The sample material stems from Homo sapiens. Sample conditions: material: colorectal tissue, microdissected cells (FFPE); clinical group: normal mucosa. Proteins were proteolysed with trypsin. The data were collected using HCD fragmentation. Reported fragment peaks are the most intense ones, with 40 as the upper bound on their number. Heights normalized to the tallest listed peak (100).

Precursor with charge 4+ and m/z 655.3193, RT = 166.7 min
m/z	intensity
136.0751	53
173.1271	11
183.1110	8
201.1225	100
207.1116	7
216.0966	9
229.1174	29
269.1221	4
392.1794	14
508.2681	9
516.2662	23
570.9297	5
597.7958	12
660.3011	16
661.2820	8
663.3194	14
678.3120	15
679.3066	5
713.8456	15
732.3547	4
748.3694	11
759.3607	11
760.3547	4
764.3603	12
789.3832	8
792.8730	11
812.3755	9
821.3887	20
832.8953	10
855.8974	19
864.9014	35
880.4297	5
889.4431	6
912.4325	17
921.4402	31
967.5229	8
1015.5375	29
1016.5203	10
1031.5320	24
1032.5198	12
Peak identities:
* 136.08 = imm. Y
* 201.12 = a2
* 216.10 = internal NT
* 229.12 = b2
* 392.18 = b3
* 516.27 = y9 2+
* 597.80 = y10 2+
* 660.30 = b6-H2O
* 661.28 = b6-NH3
* 663.32 = y11 2+
* 678.31 = b6
* 713.85 = y12 2+
* 759.36 = b7-H2O
* 760.35 = b7-NH3
* 764.36 = y6
* 789.38 = y15-CH4SO 2+
* 792.87 = y14 2+
* 812.38 = y15-H2O 2+
* 821.39 = y15 2+
* 855.90 = y16-H2O 2+
* 864.90 = y16 2+
* 889.44 = y17-CH4SO 2+
* 912.43 = y17-H2O 2+
* 921.44 = y17 2+
* 967.52 = y9-CH4SO
* 1031.53 = y9
Candidate: DLYANTVLSGGTTMYPGIADRM[Oxidation]QK
P(correct): 90%
Alternatives: DLYANTVLSGGTTM[Oxidation]YPGIADRMQK [10%]
The site of the modification is ambiguous.
Mods: oxidation on M22
Molecular formula: C112H180N30O38S2
Theoretical neutral mass: 2617.2516 Da
Precursor error: -1.3 ppm
Residues the ladder does not order: D1-L2, A4-T6, G11-T12, P16-I18, A19-K24